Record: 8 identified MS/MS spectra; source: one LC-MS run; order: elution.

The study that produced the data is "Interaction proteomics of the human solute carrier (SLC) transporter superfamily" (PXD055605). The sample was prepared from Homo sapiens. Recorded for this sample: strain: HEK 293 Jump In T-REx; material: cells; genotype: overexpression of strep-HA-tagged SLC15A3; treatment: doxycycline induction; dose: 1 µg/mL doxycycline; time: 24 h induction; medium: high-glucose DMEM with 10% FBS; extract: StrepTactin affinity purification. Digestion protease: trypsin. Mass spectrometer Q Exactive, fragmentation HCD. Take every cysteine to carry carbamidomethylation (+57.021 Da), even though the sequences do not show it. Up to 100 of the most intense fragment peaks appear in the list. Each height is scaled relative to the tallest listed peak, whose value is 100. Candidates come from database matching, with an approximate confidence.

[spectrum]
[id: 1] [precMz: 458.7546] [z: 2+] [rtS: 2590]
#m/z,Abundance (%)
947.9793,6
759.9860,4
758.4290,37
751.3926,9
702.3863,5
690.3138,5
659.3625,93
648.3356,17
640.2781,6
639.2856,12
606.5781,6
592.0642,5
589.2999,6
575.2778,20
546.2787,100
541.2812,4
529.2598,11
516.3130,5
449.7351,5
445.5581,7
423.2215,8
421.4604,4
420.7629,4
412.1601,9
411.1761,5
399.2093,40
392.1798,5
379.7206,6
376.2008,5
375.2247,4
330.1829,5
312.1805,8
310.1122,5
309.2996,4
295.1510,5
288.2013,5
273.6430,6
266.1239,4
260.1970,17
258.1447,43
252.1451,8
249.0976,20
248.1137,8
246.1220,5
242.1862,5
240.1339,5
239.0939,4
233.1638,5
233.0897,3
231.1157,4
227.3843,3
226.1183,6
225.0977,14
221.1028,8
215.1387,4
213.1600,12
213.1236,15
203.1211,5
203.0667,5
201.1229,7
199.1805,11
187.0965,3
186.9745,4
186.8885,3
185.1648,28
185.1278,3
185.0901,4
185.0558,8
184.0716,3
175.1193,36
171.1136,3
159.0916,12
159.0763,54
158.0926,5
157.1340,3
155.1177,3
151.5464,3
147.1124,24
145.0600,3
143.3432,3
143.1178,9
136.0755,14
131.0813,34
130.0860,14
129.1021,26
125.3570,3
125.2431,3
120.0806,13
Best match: SAVLFSHR
Match confidence: 99%
Identified fragments: 120.0806 is imm. F, 131.0813 is a2, 143.1178 is internal AV-CO, 158.0926 is y1-NH3, 159.0763 is b2, 171.1136 is internal AV, 175.1193 is y1, 185.1648 is internal VL-CO, 213.1600 is internal VL, 225.0977 is internal SH, 240.1339 is b3-H2O, 258.1447 is b3, 273.6430 is y4 2+, 295.1510 is y2-NH3, 312.1805 is y2, 330.1829 is y5 2+, 379.7206 is y6 2+, 399.2093 is y3, 546.2787 is y4, 659.3625 is y5, 758.4290 is y6

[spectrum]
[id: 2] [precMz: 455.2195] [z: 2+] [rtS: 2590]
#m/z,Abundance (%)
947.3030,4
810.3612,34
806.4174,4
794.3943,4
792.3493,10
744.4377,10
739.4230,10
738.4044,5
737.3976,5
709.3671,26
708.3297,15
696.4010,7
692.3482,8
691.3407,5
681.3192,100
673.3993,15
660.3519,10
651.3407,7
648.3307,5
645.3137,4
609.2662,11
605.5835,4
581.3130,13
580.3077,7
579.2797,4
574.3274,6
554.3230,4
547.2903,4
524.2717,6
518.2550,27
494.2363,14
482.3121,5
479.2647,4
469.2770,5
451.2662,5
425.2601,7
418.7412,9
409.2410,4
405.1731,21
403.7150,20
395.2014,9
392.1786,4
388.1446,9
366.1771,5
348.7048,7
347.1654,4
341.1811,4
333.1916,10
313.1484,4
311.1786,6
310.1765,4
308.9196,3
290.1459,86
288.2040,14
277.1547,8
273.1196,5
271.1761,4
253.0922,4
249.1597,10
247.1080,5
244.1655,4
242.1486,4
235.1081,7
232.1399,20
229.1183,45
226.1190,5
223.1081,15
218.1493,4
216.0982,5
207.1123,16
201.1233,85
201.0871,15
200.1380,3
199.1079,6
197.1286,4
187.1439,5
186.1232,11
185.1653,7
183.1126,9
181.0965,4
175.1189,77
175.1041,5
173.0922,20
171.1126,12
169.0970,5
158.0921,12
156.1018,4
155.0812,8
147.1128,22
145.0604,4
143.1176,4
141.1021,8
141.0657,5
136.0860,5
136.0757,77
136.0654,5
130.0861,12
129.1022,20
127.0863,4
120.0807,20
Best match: VEYLDDR
Match confidence: 99%
Identified fragments: 136.0757 is imm. Y, 158.0921 is y1-NH3, 175.1189 is y1, 201.1233 is a2, 229.1183 is b2, 249.1597 is internal YL-CO, 273.1196 is y2-NH3, 277.1547 is internal YL, 290.1459 is y2, 388.1446 is y3-NH3, 392.1786 is b3, 405.1731 is y3, 518.2550 is y4, 681.3192 is y5, 792.3493 is y6-H2O, 810.3612 is y6

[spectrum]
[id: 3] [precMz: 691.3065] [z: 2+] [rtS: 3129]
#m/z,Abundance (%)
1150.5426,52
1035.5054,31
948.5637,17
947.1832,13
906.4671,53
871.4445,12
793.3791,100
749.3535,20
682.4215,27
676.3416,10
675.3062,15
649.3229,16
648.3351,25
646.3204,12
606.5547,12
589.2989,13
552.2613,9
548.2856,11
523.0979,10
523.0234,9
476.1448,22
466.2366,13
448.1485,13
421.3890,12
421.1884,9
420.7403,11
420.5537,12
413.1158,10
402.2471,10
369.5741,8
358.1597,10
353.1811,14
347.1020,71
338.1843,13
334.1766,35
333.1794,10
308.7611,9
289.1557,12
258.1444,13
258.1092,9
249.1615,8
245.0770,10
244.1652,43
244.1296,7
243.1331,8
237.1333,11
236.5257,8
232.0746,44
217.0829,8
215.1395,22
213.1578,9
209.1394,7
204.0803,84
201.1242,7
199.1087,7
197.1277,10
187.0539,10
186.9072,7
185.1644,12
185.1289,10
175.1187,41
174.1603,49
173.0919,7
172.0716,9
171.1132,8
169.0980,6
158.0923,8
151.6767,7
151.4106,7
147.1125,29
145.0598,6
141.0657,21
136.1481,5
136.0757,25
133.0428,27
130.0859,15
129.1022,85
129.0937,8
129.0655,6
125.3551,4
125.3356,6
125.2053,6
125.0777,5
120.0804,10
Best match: CADELTPEQYR
Match confidence: 99%
Identified fragments: 133.0428 is a1, 136.0757 is imm. Y, 158.0923 is y1-NH3, 175.1187 is y1, 204.0803 is a2, 232.0746 is b2, 338.1843 is y2, 347.1020 is b3, 358.1597 is internal DEL, 448.1485 is a4, 466.2366 is y3, 476.1448 is b4, 675.3062 is y5-NH3, 793.3791 is y6, 906.4671 is y7, 1035.5054 is y8, 1150.5426 is y9

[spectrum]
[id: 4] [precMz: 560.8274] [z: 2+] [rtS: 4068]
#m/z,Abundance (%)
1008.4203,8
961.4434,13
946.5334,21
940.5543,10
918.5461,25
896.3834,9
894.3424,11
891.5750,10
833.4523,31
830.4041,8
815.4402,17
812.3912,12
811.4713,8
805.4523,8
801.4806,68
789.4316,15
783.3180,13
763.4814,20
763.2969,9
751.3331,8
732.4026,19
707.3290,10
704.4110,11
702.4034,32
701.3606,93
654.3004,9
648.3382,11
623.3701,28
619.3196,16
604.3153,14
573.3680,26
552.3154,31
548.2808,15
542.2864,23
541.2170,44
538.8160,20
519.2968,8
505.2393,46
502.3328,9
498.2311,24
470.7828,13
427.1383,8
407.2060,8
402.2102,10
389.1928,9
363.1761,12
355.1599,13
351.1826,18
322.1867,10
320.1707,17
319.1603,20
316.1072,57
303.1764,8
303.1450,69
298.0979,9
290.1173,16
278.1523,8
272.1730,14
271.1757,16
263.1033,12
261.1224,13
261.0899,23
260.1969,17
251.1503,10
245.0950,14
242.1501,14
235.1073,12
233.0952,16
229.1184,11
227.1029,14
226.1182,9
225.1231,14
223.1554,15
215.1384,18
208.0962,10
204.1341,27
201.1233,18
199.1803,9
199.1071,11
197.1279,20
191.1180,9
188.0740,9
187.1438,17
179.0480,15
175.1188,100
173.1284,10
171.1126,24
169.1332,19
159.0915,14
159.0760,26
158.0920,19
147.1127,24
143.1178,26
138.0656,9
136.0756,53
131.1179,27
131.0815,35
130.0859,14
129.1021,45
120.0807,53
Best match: YRVEALTLR
Match confidence: 99%
Identified fragments: 136.0756 is imm. Y, 158.0920 is y1-NH3, 175.1188 is y1, 271.1757 is y2-NH3, 303.1450 is b2-NH3, 320.1707 is b2, 402.2102 is b3-NH3, 470.7828 is y8-NH3 2+, 502.3328 is y4, 548.2808 is b4, 552.3154 is prec-NH3 2+, 573.3680 is y5, 619.3196 is b5, 704.4110 is a6, 732.4026 is b6, 801.4806 is y7, 805.4523 is a7, 815.4402 is b7-H2O, 833.4523 is b7, 940.5543 is y8-NH3, 946.5334 is b8

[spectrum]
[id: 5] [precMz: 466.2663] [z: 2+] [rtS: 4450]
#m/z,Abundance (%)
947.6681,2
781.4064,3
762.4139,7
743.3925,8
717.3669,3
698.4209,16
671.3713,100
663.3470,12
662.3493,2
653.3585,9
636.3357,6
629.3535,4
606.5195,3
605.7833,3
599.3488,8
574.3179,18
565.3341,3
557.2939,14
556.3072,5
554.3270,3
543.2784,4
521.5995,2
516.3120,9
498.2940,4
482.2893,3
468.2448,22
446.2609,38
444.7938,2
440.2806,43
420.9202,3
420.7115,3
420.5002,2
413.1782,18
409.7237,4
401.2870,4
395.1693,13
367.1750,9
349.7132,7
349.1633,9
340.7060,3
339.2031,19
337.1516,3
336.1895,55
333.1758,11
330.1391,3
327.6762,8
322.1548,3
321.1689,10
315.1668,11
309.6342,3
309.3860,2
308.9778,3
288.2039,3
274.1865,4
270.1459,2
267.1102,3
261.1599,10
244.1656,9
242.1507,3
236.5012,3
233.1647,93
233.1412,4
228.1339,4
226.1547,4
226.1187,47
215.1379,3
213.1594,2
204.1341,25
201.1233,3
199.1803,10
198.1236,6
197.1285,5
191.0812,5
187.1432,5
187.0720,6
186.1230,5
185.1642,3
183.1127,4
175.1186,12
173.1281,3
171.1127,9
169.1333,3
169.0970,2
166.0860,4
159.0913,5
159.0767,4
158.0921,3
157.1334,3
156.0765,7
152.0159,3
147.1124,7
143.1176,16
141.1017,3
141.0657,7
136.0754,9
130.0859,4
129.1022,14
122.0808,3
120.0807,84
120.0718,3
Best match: LFPQLEGK
Match confidence: 99%
Identified fragments: 120.0807 is imm. F, 129.1022 is y1-H2O, 130.0859 is y1-NH3, 147.1124 is y1, 159.0767 is internal EG-CO, 186.1230 is y2-H2O, 187.0720 is internal EG, 198.1236 is internal PQ-CO, 204.1341 is y2, 226.1187 is internal PQ, 233.1647 is a2, 242.1507 is internal QL, 261.1599 is b2, 315.1668 is y3-H2O, 327.6762 is y6-NH3 2+, 333.1758 is y3, 336.1895 is y6 2+, 339.2031 is internal PQL, 409.7237 is y7 2+, 446.2609 is y4, 468.2448 is internal PQLE, 556.3072 is y5-H2O, 557.2939 is y5-NH3, 574.3179 is y5, 599.3488 is b5, 653.3585 is y6-H2O, 671.3713 is y6

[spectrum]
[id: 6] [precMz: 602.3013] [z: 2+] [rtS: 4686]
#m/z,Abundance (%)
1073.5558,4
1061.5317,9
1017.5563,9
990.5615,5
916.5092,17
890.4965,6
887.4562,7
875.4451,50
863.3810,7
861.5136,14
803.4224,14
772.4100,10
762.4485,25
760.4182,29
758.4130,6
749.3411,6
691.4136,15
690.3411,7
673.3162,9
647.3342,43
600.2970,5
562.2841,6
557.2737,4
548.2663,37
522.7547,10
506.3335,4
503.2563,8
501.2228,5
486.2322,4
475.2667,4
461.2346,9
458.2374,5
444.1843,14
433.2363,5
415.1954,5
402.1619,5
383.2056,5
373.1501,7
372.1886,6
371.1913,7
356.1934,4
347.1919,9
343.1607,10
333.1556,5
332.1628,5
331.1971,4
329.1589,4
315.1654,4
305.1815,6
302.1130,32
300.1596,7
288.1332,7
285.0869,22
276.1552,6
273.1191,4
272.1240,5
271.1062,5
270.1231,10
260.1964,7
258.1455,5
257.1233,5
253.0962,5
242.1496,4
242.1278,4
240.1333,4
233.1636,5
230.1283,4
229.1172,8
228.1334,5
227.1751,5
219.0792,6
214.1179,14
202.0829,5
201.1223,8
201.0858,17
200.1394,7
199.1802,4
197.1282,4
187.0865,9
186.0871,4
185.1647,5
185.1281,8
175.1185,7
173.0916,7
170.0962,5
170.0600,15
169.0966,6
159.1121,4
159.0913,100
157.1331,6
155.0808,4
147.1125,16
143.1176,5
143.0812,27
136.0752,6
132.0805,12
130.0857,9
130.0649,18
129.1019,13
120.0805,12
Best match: AAWDIVSNAEK
Match confidence: 99%
Identified fragments: 129.1019 is y1-H2O, 130.0857 is y1-NH3, 143.0812 is b2, 147.1125 is y1, 159.0913 is imm. W, 258.1455 is y2-H2O, 273.1191 is internal SNA, 276.1552 is y2, 315.1654 is y6-H2O 2+, 329.1589 is b3, 347.1919 is y3, 372.1886 is internal VSNA, 373.1501 is internal AWD, 402.1619 is internal SNAE, 415.1954 is internal WDI, 444.1843 is b4, 461.2346 is y4, 486.2322 is internal AWDI, 522.7547 is y9-NH3 2+, 548.2663 is y5, 557.2737 is b5, 647.3342 is y6, 760.4182 is y7, 875.4451 is y8, 1061.5317 is y9

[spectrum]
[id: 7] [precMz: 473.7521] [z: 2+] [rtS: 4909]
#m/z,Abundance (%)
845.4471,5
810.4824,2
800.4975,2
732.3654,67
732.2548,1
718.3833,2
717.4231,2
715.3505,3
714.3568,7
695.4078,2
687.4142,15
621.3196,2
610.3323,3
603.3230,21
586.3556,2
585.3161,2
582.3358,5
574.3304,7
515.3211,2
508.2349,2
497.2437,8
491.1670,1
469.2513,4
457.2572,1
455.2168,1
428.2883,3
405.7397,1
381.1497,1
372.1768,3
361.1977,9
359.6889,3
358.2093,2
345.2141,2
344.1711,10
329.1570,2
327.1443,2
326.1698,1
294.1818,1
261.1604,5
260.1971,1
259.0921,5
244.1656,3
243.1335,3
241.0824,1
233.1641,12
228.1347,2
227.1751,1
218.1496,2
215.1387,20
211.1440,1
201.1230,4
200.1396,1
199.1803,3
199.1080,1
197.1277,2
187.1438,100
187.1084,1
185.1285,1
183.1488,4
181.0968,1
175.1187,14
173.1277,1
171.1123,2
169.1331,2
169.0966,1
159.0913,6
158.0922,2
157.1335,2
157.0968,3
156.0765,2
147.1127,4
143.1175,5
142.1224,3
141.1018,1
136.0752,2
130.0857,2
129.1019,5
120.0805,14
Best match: TLEEIWR
Match confidence: 98%
Identified fragments: 158.0922 is y1-NH3, 159.0913 is imm. W, 175.1187 is y1, 187.1438 is a2, 197.1277 is b2-H2O, 215.1387 is b2, 241.0824 is internal EE-H2O, 243.1335 is internal LE, 259.0921 is internal EE, 326.1698 is b3-H2O, 344.1711 is y2-NH3, 361.1977 is y2, 372.1768 is internal LEE, 455.2168 is b4-H2O, 457.2572 is y3-NH3, 585.3161 is y4-H2O, 603.3230 is y4, 714.3568 is y5-H2O, 732.3654 is y5, 845.4471 is y6

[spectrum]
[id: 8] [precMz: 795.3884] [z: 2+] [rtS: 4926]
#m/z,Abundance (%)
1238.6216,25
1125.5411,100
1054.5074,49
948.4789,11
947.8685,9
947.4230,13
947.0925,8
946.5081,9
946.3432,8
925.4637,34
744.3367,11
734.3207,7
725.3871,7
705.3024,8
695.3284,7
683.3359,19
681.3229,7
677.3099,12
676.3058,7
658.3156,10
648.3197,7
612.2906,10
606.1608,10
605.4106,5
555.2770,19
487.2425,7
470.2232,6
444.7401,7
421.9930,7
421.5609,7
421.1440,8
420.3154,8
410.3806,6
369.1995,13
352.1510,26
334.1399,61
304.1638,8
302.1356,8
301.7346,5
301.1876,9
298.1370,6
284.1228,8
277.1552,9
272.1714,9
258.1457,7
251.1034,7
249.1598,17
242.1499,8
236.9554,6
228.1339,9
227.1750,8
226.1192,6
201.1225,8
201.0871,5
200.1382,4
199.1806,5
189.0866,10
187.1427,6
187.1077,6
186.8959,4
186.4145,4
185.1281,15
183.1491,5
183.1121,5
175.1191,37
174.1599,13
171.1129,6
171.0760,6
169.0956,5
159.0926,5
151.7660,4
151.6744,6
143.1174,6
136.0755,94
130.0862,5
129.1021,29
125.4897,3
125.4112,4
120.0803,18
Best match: TSYIAEEIQWGHR
Match confidence: 99%
Identified fragments: 136.0755 is imm. Y, 159.0926 is imm. W, 171.0760 is b2-H2O, 175.1191 is y1, 185.1281 is internal IA, 189.0866 is b2, 201.0871 is internal AE, 242.1499 is internal IQ, 249.1598 is internal YI-CO, 251.1034 is internal SY, 277.1552 is internal YI, 334.1399 is b3-H2O, 352.1510 is b3, 369.1995 is y3, 555.2770 is y4, 683.3359 is y5, 925.4637 is y7, 1054.5074 is y8, 1125.5411 is y9, 1238.6216 is y10